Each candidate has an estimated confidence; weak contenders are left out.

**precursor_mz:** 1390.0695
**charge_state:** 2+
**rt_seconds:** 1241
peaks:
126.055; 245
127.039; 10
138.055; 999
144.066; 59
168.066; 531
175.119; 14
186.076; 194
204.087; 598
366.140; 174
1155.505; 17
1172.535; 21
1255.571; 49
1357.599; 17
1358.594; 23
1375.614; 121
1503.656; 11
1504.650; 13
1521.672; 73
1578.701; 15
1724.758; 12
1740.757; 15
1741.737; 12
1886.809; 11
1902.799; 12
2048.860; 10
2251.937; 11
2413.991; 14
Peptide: no peptide assigned
Neutral mass: 2778.124 Da

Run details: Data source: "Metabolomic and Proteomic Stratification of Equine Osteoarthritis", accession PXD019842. Origin (species): Equus caballus. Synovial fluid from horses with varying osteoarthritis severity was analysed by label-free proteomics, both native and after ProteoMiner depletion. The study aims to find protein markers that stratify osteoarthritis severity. Conditions of this sample: material: synovial fluid; extract: native (no depletion). The digestion used trypsin. The measurements were made on Q Exactive.